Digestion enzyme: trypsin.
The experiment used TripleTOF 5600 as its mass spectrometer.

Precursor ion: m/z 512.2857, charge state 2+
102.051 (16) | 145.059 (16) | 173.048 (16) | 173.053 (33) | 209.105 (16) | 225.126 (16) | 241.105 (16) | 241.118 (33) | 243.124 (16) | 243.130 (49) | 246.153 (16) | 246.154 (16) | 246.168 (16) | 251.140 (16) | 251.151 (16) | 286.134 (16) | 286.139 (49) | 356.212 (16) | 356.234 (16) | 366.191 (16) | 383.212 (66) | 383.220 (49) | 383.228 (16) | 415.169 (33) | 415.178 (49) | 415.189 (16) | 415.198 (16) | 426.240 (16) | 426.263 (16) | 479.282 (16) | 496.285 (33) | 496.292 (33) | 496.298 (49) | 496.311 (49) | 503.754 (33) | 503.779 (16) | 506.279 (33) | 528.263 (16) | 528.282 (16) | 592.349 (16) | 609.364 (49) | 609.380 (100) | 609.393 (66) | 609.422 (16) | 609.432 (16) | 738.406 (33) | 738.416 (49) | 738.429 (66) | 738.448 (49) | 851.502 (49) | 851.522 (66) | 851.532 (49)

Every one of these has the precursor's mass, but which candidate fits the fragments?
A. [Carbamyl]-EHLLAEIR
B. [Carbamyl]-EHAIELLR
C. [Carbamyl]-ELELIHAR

Answer: C

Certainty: 0.90
What each peak is: 246.15: y2 | 383.21: y3 | 496.30: y4 | 609.38: y5 | 738.43: y6 | 851.50: y7 | 426.26: y7++ | 173.05: b1 | 286.14: b2 | 415.18: b3 | 528.26: b4 | 366.19: y3-NH3 | 592.35: y5-NH3 | 145.06: a1